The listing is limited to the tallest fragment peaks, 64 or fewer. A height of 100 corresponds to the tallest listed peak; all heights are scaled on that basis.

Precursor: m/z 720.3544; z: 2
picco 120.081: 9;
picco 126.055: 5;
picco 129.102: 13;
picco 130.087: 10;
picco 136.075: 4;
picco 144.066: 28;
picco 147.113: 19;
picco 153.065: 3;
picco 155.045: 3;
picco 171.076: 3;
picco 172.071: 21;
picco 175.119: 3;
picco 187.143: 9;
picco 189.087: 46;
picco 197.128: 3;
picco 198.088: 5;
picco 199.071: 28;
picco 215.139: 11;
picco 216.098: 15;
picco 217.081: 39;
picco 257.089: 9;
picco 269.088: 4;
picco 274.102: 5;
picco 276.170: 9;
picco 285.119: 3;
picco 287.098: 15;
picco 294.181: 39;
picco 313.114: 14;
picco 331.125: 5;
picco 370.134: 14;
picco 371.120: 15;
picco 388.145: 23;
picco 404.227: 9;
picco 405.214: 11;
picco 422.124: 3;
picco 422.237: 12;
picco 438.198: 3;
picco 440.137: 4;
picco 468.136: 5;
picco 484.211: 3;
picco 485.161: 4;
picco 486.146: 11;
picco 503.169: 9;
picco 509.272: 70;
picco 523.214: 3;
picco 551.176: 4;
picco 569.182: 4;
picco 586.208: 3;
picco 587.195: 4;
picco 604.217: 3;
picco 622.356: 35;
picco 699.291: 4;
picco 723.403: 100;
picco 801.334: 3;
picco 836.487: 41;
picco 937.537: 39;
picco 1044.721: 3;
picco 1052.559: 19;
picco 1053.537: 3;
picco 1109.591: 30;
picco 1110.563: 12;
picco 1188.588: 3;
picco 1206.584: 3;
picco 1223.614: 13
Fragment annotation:
  147.113 y1
  294.181 y2
  422.237 y3
  509.272 y4
  622.356 y5
  723.403 y6
  836.487 y7
  937.537 y8
  1052.559 y9
  1109.591 y10
  1223.614 y11
  217.081 b2
  331.125 b3
  388.145 b4
  503.169 b5
  604.217 b6
  129.102 y1-H2O
  130.087 y1-NH3
  276.170 y2-H2O
  404.227 y3-H2O
  405.214 y3-NH3
  1206.584 y11-NH3
  199.071 b2-H2O
  313.114 b3-H2O
  370.134 b4-H2O
  371.120 b4-NH3
  485.161 b5-H2O
  486.146 b5-NH3
  586.208 b6-H2O
  587.195 b6-NH3
  699.291 b7-H2O
  801.334 b8-NH3
  189.087 a2
  172.071 NG internal
  187.143 TI-CO internal
  197.128 TI-H2O internal
  198.088 TN-H2O internal
  215.139 TI internal
  216.098 TN internal
  274.102 GDT internal
  287.098 NGD internal
  120.081 immonium F
Best hit: DTNGDTITLSQFK, probability 99%
PTMs: none | Chemical formula: C61H98N16O24 | Theoretical neutral mass: 1438.6940 Da | Mass error: +0.2 ppm | Share of listed intensity explained: 87% | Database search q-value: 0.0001 | Observed mass: 1438.694 Da | Order taken from the database: D1-T2

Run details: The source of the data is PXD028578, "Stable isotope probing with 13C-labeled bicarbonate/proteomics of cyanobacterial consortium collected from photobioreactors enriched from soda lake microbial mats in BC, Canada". The sample: organism: cyanobacterial consortium (Candidatus Phormidium alkaliphilum with heterotrophic bacteria); material: cell pellet; treatment: 13C-bicarbonate (2% 13C); setting: stirred photobioreactor, 16:8 h light:dark. The enzyme used for digestion was trypsin. Data were collected with HCD fragmentation on Q Exactive.